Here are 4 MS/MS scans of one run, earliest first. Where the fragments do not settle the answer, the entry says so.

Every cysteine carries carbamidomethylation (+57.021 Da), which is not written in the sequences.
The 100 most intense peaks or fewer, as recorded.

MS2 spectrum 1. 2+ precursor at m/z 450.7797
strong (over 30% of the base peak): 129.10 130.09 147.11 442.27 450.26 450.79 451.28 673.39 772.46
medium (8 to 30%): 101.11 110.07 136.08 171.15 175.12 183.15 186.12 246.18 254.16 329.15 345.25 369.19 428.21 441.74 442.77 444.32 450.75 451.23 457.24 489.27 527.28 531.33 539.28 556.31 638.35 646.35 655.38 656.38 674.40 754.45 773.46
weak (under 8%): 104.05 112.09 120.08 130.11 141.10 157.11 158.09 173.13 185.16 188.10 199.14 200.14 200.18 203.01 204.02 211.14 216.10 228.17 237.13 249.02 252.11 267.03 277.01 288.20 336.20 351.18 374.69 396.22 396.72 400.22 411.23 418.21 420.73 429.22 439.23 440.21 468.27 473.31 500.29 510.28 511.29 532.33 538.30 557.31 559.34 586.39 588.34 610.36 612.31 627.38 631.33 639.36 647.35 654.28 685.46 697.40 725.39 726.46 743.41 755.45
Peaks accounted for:
147.11,y1 +K
246.18,y2 +V
345.25,y3 +V
444.32,y4 +V
559.34,y5 +D
673.39,y6 +N
772.46,y7 +V
228.17,b2 +KV
457.24,b4 +ND
556.31,b5 +V
655.38,b6 +V
754.45,b7 +V
129.10,y1-H2O
130.09,y1-NH3
211.14,b2-NH3
439.23,b4-H2O
440.21,b4-NH3
538.30,b5-H2O
539.28,b5-NH3
638.35,b6-NH3
101.11,a1
200.18,a2
627.38,a6
442.27,precursor-NH3^2
171.15,internal VV-CO
199.14,internal VV
329.15,internal VND
428.21,internal VNDV
130.11,y1-H2O+i
429.22,internal VNDV+i
442.77,precursor-NH3^2+i
557.31,b5+i
639.36,b6-NH3+i
656.38,b6+i
674.40,y6+i
755.45,b7+i
773.46,y7+i
Putative peptide: KVNDVVVK (near certain)
Chemical formula: C40H73N11O12
Protein: Large ribosomal subunit protein uL30 (rpmD, A0A2A2UJA2)
Organism: Streptomyces albidoflavus
Residues the ladder does not order: none
Likely also present: RPDGSVIR [z=2] - y1 175.12, b2 254.16, y2 288.20, b3 369.19, y5 531.33, b6 612.31, y6 646.35, b7 725.39, y7 743.41

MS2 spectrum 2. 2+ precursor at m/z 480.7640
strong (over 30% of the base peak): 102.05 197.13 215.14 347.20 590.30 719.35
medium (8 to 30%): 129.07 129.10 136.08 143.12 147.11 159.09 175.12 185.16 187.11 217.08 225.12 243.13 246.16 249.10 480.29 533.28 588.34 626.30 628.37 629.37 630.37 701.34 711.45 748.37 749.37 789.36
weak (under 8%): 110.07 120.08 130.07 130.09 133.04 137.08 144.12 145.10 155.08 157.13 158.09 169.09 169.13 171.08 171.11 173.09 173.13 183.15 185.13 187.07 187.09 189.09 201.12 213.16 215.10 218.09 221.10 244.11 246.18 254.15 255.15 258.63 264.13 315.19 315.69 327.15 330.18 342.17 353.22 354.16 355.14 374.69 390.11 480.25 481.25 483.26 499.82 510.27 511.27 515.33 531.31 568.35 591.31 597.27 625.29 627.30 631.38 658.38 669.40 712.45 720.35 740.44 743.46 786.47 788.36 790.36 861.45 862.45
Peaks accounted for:
147.11,y1 +K
531.31,y5
588.34,y6 +G
748.37,y7 +C
374.69,y7^2
861.45,y8 +L
213.16,b2 +VL
701.34,b7
129.10,y1-H2O
130.09,y1-NH3
185.16,a2
133.04,C(cam) immonium
749.37,y7+i
862.45,y8+i
Putative peptide: VLCGGDVLK (very likely)
Chemical formula: C41H73N11O13S
Residues the ladder does not order: G5-V7

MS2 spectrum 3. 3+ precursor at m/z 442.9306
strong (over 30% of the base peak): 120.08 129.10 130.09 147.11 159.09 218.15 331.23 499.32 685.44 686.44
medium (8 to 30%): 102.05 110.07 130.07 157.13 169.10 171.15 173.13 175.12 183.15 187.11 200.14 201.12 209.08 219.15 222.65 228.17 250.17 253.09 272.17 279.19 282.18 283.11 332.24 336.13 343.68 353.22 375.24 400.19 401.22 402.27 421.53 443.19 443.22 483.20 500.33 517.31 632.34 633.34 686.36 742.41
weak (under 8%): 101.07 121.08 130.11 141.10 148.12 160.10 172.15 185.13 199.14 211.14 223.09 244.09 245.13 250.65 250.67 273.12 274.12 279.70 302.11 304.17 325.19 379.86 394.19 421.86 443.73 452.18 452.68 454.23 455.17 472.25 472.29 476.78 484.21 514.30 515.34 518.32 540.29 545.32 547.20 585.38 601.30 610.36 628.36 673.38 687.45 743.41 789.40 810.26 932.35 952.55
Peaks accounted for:
147.11,y1 +K
218.15,y2 +A
331.23,y3 +I
402.27,y4 +A
499.32,y5 +P
250.17,y5^2
628.36,y6 +E
742.41,y7 +N
952.55,y9 +PI
476.78,y9^2
228.17,b2 +VK
375.24,b3 +F
472.29,b4 +P
585.38,b5 +I
129.10,y1-H2O
130.09,y1-NH3
200.14,y2-H2O
201.12,y2-NH3
610.36,y6-H2O
211.14,b2-NH3
282.18,internal PAI
325.19,internal PIN
353.22,internal PAIA
454.23,internal PINE
472.25,internal FPIN
102.05,E immonium
120.08,F immonium
121.08,F immonium+i
130.11,y1-H2O+i
148.12,y1+i
219.15,y2+i
250.67,y5^2+i
332.24,y3+i
500.33,y5+i
743.41,y7+i
Putative peptide: VKFPINEPAIAK (likely) / VKFPLNEPAIAK (long shot)
The I/L forms fit the peaks equally well.

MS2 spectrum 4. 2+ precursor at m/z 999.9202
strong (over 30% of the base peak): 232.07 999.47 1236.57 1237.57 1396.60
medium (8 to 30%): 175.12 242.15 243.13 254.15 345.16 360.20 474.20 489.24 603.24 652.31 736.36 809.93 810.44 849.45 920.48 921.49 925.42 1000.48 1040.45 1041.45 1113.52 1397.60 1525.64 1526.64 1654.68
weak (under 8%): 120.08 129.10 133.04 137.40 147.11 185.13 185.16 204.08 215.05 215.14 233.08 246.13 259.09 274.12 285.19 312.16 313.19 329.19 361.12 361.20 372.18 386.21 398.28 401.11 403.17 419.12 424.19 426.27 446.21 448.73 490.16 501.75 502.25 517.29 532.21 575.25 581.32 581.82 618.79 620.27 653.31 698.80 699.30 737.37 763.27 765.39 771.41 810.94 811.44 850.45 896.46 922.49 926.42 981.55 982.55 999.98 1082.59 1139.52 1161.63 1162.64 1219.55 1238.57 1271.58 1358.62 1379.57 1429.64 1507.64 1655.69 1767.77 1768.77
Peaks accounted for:
175.12,y1 +R
360.20,y3 +GQ
489.24,y4 +E
652.31,y5 +Y
765.39,y6 +I
925.42,y7 +C
1040.45,y8 +D
1139.52,y9 +V
1236.57,y10 +P
618.79,y10^2
1396.60,y11 +C
698.80,y11^2
1525.64,y12 +E
1654.68,y13 +E
1767.77,y14 +I
232.07,b2 +AC
345.16,b3 +I
474.20,b4 +E
603.24,b5 +E
763.27,b6 +C
1219.55,y10-NH3
1379.57,y11-NH3
1507.64,y12-H2O
204.08,a2
446.21,a4
575.25,a5
215.14,internal IE-CO
243.13,internal IE
246.13,internal CI-CO
259.09,internal EE
274.12,internal CI
312.16,internal PVD
372.18,internal IEE
401.11,internal EEC-H2O
403.17,internal CIE
419.12,internal EEC
532.21,internal CIEE
133.04,C(cam) immonium
233.08,b2+i
361.20,y3+i
653.31,y5+i
699.30,y11^2+i
926.42,y7+i
1041.45,y8+i
1237.57,y10+i
1238.57,y10+2i
1397.60,y11+i
1526.64,y12+i
1655.69,y13+i
1768.77,y14+i
Putative peptide: ACIEECPVDCIYEGQR (near certain)
Chemical formula: C81H127N23O30S3
Protein: Ferredoxin (C0Q91_09375, D6B5H4)
Organism: Streptomyces albidoflavus
Residues the ladder does not order: A1-C2, G14-Q15

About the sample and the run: The protease used was trypsin. The spectra come from Orbitrap Exploris 480, and fragmentation was by HCD.